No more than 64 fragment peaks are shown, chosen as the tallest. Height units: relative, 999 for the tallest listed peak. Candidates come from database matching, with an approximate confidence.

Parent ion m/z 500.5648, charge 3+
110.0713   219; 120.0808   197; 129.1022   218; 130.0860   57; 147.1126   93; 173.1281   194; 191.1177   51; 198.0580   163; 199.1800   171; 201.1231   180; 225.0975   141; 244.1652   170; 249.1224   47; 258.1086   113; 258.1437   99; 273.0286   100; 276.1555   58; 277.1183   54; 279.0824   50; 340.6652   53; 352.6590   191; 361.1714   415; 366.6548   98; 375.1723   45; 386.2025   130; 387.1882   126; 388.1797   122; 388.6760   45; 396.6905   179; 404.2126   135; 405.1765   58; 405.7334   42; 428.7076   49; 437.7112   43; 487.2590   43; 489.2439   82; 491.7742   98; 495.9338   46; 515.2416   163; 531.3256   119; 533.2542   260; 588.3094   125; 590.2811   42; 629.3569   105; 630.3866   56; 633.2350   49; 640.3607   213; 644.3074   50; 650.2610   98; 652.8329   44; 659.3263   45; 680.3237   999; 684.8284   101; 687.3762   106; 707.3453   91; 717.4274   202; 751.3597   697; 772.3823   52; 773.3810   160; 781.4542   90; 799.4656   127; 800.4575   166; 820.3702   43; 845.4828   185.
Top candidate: MM[+15.9949]KENVAFEQEK
Confidence in the match: 75%
Other possibilities: M[+15.9949]MKENVAFEQEK 20%
Positional isomers that this scan does not fully resolve.
From protein: Serine beta-lactamase-like protein LACTB, mitochondrial (LACTB, P83111)
Protein positions: 241-252
Organism: Homo sapiens
Peak labels under the best match:
120.0808  Imm-F
129.1022  y1-H2O
130.0860  y1-NH3
147.1126  y1
249.1224  int. FE-CO
258.1086  int. EQ
258.1437  y2-H2O
276.1555  y2
277.1183  int. FE
279.0824  b2
340.6652  y5++
366.6548  b6-NH3++
375.1723  b6++
386.2025  y3-H2O
387.1882  y3-NH3
404.2126  y3
405.1765  int. M[+15.9949]KE
515.2416  y4-H2O
533.2542  y4
633.2350  b5-NH3
650.2610  b5
680.3237  y5
684.8284  y11++
751.3597  y6
820.3702  b7

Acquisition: Organism of origin: Homo sapiens. Enzyme: trypsin. Fragmentation | HCD.